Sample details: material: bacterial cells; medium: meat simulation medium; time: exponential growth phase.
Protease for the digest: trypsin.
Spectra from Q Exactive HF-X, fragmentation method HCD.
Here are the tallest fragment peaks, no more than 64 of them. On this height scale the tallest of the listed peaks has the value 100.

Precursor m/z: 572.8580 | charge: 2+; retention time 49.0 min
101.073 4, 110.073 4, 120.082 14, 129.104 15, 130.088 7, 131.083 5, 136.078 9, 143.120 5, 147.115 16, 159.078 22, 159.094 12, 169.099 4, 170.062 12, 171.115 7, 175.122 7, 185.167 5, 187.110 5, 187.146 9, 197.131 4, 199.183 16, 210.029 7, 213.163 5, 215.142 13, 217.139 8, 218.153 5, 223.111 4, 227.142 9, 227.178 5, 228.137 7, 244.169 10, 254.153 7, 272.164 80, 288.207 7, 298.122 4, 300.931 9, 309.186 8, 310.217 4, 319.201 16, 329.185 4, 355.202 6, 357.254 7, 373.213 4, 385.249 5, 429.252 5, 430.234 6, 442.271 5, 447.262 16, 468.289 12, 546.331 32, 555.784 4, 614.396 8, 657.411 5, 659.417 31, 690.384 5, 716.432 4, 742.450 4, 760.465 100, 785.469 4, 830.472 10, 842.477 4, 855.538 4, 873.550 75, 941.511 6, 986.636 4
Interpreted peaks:
147.115 → y1 +K
218.153 → y2 +A
319.201 → y3 +T
447.262 → y4 +Q
546.331 → y5 +V
659.417 → y6 +I
760.465 → y7 +T
873.550 → y8 +I
986.636 → y9 +I
159.078 → b2 +TG
272.164 → b3 +I
385.249 → b4 +I
129.104 → y1-H2O
130.088 → y1-NH3
429.252 → y4-H2O
430.234 → y4-NH3
742.450 → y7-H2O
855.538 → y8-H2O
254.153 → b3-H2O
468.289 → b5-H2O
131.083 → a2
244.169 → a3
357.254 → a4
143.120 → internal GI-CO
171.115 → internal GI
185.167 → internal IV-CO
187.146 → internal IT-CO
197.131 → internal IT-H2O
199.183 → internal II-CO
213.163 → internal IV
215.142 → internal IT
227.178 → internal II
228.137 → internal VQ
329.185 → internal VQT
442.271 → internal TIVQ
101.073 → immonium Q
Proposed sequence: TGIITIVQTAK
How sure: firm
Mods: none
Formula: C51H93N13O16
Explained intensity: 75%
Bonds covered: 9 of 10
Measured neutral mass: 1143.701 Da
Order taken from the database: T1-G2